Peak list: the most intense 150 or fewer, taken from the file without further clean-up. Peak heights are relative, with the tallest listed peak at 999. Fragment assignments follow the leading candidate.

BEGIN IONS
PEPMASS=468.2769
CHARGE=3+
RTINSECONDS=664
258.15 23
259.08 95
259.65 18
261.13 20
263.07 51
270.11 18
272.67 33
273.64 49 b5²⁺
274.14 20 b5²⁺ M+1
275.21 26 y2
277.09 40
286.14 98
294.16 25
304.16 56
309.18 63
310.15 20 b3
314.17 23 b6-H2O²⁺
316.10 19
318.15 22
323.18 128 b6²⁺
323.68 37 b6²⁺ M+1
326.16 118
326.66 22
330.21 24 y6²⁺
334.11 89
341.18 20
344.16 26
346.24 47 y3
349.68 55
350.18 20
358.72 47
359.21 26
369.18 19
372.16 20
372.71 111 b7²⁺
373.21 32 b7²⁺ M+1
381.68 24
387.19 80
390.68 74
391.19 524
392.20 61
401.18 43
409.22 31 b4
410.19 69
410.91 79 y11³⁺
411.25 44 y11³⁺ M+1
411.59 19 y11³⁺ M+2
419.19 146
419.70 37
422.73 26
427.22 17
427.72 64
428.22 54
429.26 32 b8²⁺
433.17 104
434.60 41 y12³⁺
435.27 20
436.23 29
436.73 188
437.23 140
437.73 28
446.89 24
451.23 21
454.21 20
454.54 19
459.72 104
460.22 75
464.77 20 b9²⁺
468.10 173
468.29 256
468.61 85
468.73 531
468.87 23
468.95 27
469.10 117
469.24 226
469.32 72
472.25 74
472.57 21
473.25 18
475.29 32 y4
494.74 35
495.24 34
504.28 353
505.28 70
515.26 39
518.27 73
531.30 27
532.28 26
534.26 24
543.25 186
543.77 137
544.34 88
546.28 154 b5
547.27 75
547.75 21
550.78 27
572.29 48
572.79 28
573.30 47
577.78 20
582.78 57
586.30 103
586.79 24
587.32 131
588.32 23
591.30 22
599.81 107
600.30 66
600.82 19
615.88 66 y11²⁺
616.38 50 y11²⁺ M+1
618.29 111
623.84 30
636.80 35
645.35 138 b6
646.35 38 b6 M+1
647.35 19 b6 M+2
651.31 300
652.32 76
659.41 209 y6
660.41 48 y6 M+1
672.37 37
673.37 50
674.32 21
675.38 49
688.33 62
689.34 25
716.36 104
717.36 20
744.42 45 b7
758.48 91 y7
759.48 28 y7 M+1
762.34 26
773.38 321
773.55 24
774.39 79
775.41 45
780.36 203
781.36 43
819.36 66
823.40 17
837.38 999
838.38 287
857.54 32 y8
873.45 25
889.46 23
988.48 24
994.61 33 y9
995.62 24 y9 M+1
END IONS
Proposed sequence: TAHVHVVLAEAKK [very high, 99%]
Error: -0.3 ppm | Intensity explained: 16% | From protein: Large ribosomal subunit protein uL22 (rplV, Q1D770) | Taxon: Myxococcus xanthus
Another precursor seems to contribute: VGEM(+15.99)ISER/2 at m/z 468.73, with b3 (286.14), y2 (304.16), y3 (391.19), b4 (433.17), y4 (504.28), y6 (780.36), y7 (837.38)

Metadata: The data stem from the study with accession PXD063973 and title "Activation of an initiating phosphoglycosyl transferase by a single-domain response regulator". The material is from Myxococcus xanthus DK 1622. Recorded for this sample: strain: DK1622 background; material: cells. Cleaved with trypsin. Data were collected with HCD fragmentation on Orbitrap Exploris 480.